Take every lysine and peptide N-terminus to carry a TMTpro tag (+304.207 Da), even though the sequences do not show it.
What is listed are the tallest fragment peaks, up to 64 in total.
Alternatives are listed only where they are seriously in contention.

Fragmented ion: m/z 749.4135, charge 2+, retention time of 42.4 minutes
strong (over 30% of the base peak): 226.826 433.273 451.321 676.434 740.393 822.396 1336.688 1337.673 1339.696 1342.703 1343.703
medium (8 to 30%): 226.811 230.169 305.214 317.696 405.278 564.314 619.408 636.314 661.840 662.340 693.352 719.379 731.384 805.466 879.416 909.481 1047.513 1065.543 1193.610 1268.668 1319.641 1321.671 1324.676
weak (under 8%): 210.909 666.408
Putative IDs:
* QMEEGPAK [0.99]
PTMs: only the fixed ones | Chemical formula: C52[13C]14H110N12[15N]4O20S | Mass error: -2.0 ppm | Cleavages seen: 6 of 7 | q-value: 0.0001 | Protein match: Putative potassium/proton antiporter (kef, Q6MKW0) | Residues: 453-460 | Organism: Bdellovibrio bacteriovorus | Neutral mass: 1496.812 Da | Residues the ladder does not order: P6-A7
Peak identities:
305.214,tag ion
405.278,a1
433.273,b1
451.321,y1
564.314,b2
619.408,y3
676.434,y4
693.352,b3
805.466,y5
822.396,b4
879.416,b5
1047.513,b7
1065.543,y7

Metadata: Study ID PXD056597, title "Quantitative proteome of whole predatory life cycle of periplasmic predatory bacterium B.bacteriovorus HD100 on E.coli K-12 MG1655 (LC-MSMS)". Organism: Bdellovibrio bacteriovorus HD100. Experimental condition: strain: HD100 and K-12 MG1655; material: cell pellet; genotype: wild type; medium: Ca/HEPES buffer. For digestion, trypsin was used. The instrument in this experiment was Orbitrap Fusion Lumos.